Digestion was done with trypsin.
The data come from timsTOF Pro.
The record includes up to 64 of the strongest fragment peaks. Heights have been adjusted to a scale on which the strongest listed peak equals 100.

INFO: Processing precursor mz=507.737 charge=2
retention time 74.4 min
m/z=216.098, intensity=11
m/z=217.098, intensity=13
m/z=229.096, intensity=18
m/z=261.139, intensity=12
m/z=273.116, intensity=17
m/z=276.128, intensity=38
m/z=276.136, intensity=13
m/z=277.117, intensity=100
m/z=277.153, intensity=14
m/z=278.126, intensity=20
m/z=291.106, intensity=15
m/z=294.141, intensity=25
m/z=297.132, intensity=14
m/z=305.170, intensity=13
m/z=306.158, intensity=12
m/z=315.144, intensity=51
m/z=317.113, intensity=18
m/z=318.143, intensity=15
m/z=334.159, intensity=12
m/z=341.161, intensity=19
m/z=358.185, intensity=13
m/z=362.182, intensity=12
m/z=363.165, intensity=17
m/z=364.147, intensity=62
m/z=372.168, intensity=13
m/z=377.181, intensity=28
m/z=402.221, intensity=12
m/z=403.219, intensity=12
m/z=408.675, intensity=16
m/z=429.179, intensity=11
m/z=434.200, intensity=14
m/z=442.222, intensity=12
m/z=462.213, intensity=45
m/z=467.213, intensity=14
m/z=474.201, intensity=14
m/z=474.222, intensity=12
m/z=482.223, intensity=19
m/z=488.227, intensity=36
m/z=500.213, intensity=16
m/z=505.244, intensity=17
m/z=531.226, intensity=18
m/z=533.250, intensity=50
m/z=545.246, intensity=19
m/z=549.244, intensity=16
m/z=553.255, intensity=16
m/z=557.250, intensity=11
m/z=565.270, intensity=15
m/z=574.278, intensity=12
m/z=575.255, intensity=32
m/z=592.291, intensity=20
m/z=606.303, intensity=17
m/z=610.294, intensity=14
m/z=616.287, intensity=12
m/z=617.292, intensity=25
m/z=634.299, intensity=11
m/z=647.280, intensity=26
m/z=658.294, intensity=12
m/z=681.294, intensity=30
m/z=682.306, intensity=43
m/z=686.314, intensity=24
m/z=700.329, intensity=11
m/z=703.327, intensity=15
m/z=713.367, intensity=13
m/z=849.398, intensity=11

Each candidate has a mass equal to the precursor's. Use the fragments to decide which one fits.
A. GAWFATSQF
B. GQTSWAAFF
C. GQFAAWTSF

A, that is, GAWFATSQF.

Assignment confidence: 0.99
Peak assignments:
mz,ion
276.136,y(2)-18
277.117,y(2)-17
294.141,y(2)
297.132,b(3)-18
315.144,b(3)
363.165,y(3)-18
364.147,y(3)-17
462.213,b(4)
482.223,y(4)
533.250,b(5)
553.255,y(5)
606.303,a(6)
616.287,b(6)-18
634.299,b(6)
700.329,y(6)
703.327,b(7)-18
849.398,b(8)